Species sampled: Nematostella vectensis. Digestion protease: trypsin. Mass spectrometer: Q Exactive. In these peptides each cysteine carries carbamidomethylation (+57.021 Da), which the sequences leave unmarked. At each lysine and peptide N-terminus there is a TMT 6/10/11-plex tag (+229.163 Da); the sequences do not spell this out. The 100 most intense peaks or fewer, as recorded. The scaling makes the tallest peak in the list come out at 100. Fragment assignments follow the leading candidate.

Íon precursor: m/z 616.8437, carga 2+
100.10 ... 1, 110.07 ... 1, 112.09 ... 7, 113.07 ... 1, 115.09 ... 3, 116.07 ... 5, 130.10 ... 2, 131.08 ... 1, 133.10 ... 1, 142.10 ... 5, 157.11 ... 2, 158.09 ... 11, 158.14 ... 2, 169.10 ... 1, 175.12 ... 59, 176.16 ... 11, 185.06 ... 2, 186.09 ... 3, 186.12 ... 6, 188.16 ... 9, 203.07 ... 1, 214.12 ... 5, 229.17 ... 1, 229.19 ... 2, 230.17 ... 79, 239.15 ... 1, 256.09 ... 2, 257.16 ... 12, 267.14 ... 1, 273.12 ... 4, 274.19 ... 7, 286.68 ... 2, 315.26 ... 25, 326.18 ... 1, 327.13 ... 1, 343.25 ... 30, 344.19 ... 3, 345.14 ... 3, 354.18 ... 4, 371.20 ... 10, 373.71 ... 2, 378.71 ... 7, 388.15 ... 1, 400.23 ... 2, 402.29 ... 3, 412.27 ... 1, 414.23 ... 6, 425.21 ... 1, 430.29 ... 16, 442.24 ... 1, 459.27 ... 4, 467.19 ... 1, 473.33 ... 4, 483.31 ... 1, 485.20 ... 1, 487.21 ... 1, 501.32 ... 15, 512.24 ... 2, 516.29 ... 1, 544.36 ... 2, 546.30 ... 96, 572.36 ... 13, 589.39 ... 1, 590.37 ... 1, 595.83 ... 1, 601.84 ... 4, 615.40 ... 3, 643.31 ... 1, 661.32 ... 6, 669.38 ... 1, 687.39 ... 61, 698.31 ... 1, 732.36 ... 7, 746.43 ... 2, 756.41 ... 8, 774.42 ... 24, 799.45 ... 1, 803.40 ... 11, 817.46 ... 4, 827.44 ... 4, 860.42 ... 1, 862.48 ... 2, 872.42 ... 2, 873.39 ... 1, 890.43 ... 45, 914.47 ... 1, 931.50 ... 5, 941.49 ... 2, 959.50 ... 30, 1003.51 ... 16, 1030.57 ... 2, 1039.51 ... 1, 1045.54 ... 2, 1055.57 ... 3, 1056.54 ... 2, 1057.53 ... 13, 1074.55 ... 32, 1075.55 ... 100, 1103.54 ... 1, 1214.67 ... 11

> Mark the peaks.
175.12 [y_1 +R]; 274.19 [y_2 +V]; 459.27 [y_4 +AN]; 546.30 [y_5 +S]; 661.32 [y_6 +D]; 732.36 [y_7 +A]; 803.40 [y_8 +A]; 890.43 [y_9 +S]; 343.25 [b_1 +L]; 430.29 [b_2 +S]; 501.32 [b_3 +A]; 572.36 [b_4 +A]; 687.39 [b_5 +D]; 774.42 [b_6 +S]; 959.50 [b_8 +AN]; 157.11 [y_1-H2O]; 158.09 [y_1-NH3]; 257.16 [y_2-NH3]; 371.20 [y_3-NH3]; 442.24 [y_4-NH3]; 643.31 [y_6-H2O]; 872.42 [y_9-H2O]; 412.27 [b_2-H2O]; 483.31 [b_3-H2O]; 669.38 [b_5-H2O]; 756.41 [b_6-H2O]; 827.44 [b_7-H2O]; 941.49 [b_8-H2O]; 315.26 [a_1]; 402.29 [a_2]; 473.33 [a_3]; 544.36 [a_4]; 746.43 [a_6]; 931.50 [a_8]; 185.06 [int DS-H2O]; 186.09 [int AN]; 186.12 [int NV-CO]; 203.07 [int DS]; 214.12 [int NV]; 273.12 [int SAN]; 345.14 [int SAAD]; 388.15 [int DSAN]; 112.09 [imm R-NH3]; 230.17 [tag ion]

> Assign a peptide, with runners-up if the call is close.
1. LSAADSANVR	high, 99%

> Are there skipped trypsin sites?
No missed sites.

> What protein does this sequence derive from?
Uncharacterized protein (NEMVEDRAFT_v1g110064, A7S9M0), residues 22 to 31.